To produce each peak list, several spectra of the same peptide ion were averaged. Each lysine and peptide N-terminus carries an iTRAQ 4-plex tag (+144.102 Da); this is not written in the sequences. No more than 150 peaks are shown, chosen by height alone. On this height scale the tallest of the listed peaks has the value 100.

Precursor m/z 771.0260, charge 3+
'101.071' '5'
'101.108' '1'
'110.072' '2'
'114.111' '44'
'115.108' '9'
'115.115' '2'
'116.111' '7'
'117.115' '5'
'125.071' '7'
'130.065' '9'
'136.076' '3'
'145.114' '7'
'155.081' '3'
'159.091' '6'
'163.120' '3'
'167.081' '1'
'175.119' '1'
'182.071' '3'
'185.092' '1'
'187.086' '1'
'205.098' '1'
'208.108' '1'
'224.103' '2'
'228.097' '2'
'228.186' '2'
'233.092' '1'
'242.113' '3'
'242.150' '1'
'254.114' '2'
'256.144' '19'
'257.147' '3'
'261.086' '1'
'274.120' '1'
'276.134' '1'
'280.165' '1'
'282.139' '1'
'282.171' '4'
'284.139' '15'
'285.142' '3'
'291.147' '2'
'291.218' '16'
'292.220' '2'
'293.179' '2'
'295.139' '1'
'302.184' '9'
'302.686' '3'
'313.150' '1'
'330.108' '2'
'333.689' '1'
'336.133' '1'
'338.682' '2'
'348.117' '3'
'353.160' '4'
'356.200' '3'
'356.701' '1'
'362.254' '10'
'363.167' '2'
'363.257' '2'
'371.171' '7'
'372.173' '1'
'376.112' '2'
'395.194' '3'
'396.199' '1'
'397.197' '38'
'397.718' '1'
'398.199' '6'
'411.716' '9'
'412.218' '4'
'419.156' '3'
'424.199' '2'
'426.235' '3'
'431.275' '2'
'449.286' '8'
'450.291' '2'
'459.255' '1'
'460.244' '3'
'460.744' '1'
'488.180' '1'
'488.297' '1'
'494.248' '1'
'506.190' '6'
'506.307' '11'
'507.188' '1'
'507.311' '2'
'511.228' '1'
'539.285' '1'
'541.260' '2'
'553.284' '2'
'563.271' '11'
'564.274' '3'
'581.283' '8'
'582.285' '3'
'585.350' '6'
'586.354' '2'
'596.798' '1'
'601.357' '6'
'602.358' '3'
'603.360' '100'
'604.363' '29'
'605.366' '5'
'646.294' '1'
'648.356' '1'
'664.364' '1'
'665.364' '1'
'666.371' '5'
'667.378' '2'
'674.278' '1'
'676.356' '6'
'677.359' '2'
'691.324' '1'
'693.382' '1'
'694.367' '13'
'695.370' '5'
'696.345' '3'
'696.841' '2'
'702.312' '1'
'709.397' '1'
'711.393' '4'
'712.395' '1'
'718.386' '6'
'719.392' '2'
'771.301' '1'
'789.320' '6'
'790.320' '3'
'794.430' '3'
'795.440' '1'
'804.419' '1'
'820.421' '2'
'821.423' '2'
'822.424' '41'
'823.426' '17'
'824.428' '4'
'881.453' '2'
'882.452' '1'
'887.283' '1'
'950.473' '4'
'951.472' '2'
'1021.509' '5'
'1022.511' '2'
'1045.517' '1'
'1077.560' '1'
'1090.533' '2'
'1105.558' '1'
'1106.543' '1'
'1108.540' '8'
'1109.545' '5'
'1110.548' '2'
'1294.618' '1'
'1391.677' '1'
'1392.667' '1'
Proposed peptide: HDPSLQPWSAS[Phospho]YDPGSAK
ID confidence: 90%
Close rivals: HDPSLQPWS[Phospho]ASYDPGSAK, 5%
The doubt is over which residue is modified.
Modified residues: phosphorylation on S11
Molecular formula: C94[13C]6H148N25[15N]2O34P
Calculated mass: 2310.0562 Da
Explained intensity: 84%
Source protein: Carbonic anhydrase 3 (Ca3, P16015)
Protein positions: 40-57
Organism: Mus musculus
Residues whose order the peaks leave open: A10-S11
Assignments for the first candidate:
- imm Q, 101.071
- imm H, 110.072
- tag reporter, 114.111
- tag reporter, 115.108
- tag reporter, 115.115
- tag reporter, 116.111
- tag reporter, 117.115
- imm Y, 136.076
- whole tag, 145.114
- int(PG), 155.081
- imm W, 159.091
- int(PS-H2O), 167.081
- int(PS), 185.092
- int(PGS-H2O), 224.103
- int(PGS), 242.113
- int(LQ), 242.150
- int(PW-CO), 256.144
- int(PW-CO) isotope, 257.147
- int(WS), 274.120
- b4-H2O 2+, 282.139
- b1, 282.171
- int(PW), 284.139
- int(PW) isotope, 285.142
- b4 2+, 291.147
- y1, 291.218
- y1 isotope, 292.220
- y5-H2O 2+, 293.179
- y5 2+, 302.184
- y5 2+ isotope, 302.686
- int(PGSA), 313.150
- b5-H2O 2+, 338.682
- int(PWS-H2O), 353.160
- y2, 362.254
- y2 isotope, 363.257
- int(PWS), 371.171
- int(PWS) isotope, 372.173
- b2, 397.197
- b2 isotope, 398.199
- b6 2+, 411.716
- b6 2+ isotope, 412.218
- int(PSLQ), 426.235
- y3-H2O, 431.275
- y3, 449.286
- y3 isotope, 450.291
- b7 2+, 460.244
- b7 2+ isotope, 460.744
- y4-H2O, 488.297
- b3, 494.248
- y4, 506.307
- y4 isotope, 507.311
- b8 2+, 553.284
- b4-H2O, 563.271
- b4-H2O isotope, 564.274
- b4, 581.283
- b4 isotope, 582.285
- y5-H2O, 585.350
- y5-H2O isotope, 586.354
- b9 2+, 596.798
- y5, 603.360
- y5 isotope, 604.363
- y5 2nd isotope, 605.366
- a5, 666.371
- a5 isotope, 667.378
- b5-H2O, 676.356
- b5-H2O isotope, 677.359
- b5, 694.367
- b5 isotope, 695.370
- y12-H3PO4 2+, 696.345
- y12-H3PO4 2+ isotope, 696.841
- y6, 718.386
- y6 isotope, 719.392
- a6, 794.430
- a6 isotope, 795.440
- b6-H2O, 804.419
- b6, 822.424
- b6 isotope, 823.426
- b6 2nd isotope, 824.428
- y7, 881.453
- y7 isotope, 882.452
- y8-H3PO4, 950.473
- y8-H3PO4 isotope, 951.472
- y9-H3PO4, 1021.509
- y9-H3PO4 isotope, 1022.511
- a8, 1077.560
- b8, 1105.558
- b8 isotope, 1106.543
- y10-H3PO4, 1108.540
- y10-H3PO4 isotope, 1109.545
- y10-H3PO4 2nd isotope, 1110.548
- y11-H3PO4, 1294.618
- y12-H3PO4, 1391.677
- y12-H3PO4 isotope, 1392.667

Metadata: Sample organism: Mus musculus. Precursor fragmentation: HCD.